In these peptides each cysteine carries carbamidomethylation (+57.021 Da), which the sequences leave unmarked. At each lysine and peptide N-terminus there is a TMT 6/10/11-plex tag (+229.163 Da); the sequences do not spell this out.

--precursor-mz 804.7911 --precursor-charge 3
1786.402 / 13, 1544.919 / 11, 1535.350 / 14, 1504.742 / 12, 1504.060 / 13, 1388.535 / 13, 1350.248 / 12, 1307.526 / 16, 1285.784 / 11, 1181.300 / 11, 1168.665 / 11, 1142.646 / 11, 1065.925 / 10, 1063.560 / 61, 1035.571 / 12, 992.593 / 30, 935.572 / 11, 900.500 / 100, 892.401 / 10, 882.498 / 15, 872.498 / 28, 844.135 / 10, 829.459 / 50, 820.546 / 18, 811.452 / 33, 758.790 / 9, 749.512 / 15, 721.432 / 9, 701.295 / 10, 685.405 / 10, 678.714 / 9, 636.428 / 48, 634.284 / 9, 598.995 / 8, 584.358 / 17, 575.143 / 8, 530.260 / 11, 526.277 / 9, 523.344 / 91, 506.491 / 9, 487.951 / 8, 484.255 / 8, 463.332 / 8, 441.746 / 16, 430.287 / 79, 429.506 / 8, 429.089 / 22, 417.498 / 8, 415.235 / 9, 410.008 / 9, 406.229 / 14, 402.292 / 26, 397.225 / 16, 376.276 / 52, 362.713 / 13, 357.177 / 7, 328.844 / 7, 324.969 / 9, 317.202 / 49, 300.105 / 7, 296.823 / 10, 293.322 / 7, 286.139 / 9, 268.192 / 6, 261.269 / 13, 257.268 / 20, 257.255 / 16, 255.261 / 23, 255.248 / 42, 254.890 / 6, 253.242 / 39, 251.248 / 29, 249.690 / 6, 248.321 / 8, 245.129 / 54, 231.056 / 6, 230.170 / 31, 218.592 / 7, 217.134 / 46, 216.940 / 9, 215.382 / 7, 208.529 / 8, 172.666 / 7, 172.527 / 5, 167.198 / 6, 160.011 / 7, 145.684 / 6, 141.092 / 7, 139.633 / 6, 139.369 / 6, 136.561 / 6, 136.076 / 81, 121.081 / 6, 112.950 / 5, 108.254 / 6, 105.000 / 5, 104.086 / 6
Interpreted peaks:
  376.28 y1
  523.34 y2
  636.43 y3
  749.51 y4
  820.55 y5
  935.57 y6
  992.59 y7
  317.20 b1
  430.29 b2
  584.36 b4
  685.41 b5
  829.46 b7
  900.50 b8
  1063.56 b9
  811.45 b7-H2O
  882.50 b8-H2O
  402.29 a2
  872.50 a8
  1035.57 a9
  217.13 int(PF-CO)
  245.13 int(PF)
  286.14 int(IGD)
  357.18 int(IGDA)
  415.24 int(PFIG)
  530.26 int(PFIGD)
  136.08 Imm-Y
  230.17 whole tag
Plausible peptides:
- SIPGTGSAYPFIGDALLFK | 0.99
Chemical formula: C109[13C]8H180N22[15N]2O30; Explained intensity: 57%; Cleavages seen: 14 of 18; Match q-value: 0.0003; From protein: Cytochrome P450 4V2 (A0A3Q2E6G6); Location: 42-60; Neutral mass: 2411.351 Da; Residues the ladder does not order: P3-G4, G6-S7, P10-I12

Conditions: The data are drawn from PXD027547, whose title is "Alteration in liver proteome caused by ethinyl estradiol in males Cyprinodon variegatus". The sample was prepared from Cyprinodon variegatus. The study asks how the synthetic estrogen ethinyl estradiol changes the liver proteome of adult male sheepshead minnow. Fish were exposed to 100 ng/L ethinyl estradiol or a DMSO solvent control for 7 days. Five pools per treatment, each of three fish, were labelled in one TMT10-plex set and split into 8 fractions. Experimental condition: run type: fraction series; material: liver; sex: male; TMT mix: 5 ethinyl estradiol 100 ng/L pools and 5 solvent control (DMSO) pools; time: 7 days exposure. Cleavage enzyme: trypsin. Measurements were performed with LTQ Orbitrap Elite as the instrument.